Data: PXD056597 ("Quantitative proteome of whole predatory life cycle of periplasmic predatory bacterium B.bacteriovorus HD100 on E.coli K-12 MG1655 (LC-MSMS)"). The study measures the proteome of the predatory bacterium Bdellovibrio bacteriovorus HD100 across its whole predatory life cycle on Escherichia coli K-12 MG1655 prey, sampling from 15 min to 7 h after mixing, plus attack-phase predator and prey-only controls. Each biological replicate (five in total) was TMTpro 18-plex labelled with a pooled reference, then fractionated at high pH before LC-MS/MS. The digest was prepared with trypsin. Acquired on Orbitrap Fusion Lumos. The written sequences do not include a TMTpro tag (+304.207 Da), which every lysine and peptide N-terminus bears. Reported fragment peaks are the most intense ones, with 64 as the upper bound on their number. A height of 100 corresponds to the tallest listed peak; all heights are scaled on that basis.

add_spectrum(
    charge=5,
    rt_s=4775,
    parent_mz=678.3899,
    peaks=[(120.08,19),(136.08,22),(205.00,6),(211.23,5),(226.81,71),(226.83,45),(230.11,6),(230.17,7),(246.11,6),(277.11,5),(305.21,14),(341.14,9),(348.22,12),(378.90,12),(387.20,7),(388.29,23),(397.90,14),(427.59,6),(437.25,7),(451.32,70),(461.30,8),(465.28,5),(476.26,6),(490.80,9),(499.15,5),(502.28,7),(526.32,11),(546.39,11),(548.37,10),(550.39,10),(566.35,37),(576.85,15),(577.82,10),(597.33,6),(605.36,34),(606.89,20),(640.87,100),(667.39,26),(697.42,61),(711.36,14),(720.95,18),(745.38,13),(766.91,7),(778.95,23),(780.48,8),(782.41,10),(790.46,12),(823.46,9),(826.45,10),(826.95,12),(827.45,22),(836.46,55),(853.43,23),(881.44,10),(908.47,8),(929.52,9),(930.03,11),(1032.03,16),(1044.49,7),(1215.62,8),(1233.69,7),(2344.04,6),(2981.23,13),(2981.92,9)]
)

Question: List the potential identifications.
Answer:
1. KNEATGALYDFEDIKLTDK [99%]

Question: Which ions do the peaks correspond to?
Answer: 120.08 Imm-F, 136.08 Imm-Y, 230.11 ATG internal, 305.21 intact tag, 451.32 y1, 490.80 b3++, 526.32 b4++, 546.39 IK internal, 566.35 y2, 576.85 b5++, 605.36 b6++, 606.89 y5++, 640.87 b7++, 667.39 y3, 697.42 b8++, 720.95 y7++, 778.95 b9++, 780.48 y4, 790.46 EDIK internal, 827.45 b10-H2O++, 836.46 b10++, 1032.03 b13++